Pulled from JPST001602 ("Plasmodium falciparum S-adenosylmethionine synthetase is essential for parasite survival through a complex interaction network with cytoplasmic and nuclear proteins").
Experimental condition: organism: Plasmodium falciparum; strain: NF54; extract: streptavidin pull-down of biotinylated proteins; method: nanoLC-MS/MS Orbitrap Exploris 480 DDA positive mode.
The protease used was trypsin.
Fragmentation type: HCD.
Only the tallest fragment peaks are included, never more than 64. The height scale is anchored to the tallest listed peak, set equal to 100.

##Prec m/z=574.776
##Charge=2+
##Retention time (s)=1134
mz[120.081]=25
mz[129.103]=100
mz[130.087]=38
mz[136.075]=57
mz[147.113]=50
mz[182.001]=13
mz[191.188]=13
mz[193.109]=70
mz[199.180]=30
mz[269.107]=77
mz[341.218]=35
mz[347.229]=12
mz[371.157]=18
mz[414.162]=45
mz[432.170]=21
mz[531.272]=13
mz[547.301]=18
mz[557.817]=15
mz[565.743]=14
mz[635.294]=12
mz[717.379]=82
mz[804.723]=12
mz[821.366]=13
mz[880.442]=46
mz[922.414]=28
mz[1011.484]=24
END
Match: HMYPGTDSLK (99%)
Elemental formula: C50H77N13O16S; Share of listed intensity explained: 65%; Cleavages seen: 5 of 9; Precursor neutral mass: 1147.537 Da; Termini: one end was not made by the enzyme; Stretches of unproven order: P4-D7, S8-L9
Annotation: 129.10: y1-H2O, 130.09: y1-NH3, 136.08: Y immonium, 147.11: y1, 269.11: b2, 347.23: y3, 371.16: int(PGTD), 414.16: b3-H2O, 432.17: b3, 717.38: y7, 880.44: y8, 1011.48: y9